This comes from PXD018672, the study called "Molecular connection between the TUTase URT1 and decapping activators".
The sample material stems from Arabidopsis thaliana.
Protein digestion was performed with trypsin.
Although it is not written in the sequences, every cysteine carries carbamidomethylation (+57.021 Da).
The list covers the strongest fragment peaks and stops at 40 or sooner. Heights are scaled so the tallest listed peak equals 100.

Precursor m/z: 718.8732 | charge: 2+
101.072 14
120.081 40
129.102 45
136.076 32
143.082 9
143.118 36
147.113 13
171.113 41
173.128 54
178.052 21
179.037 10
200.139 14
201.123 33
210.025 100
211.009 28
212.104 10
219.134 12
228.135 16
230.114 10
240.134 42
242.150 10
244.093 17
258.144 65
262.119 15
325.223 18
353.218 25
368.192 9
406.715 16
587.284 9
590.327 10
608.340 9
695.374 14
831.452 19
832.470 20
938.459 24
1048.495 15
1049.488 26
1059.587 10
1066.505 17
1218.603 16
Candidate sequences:
1) GLSIQNESKFNLS (confidence 0.99)
Modifications: none; Elemental formula: C62H101N17O22; Mass error: +0.8 ppm; Share of listed intensity explained: 54%; Backbone bonds with an ion: 7 of 12
Matched peaks: y2 +LS at 219.134 | y5 +KFN at 608.340 | y6 +S at 695.374 | y8 +NE at 938.459 | y9 +Q at 1066.505 | b2 +GL at 171.113 | b3 +S at 258.144 | b11 at 1218.603 | y2-H2O at 201.123 | y5-H2O at 590.327 | y9-H2O at 1048.495 | y9-NH3 at 1049.488 | b3-H2O at 240.134 | b4-H2O at 353.218 | a2 at 143.118 | internal-NL-CO at 200.139 | internal-NL at 228.135 | internal-IQ at 242.150 | internal-NE at 244.093 | internal-FN at 262.119 | Q immonium at 101.072 | F immonium at 120.081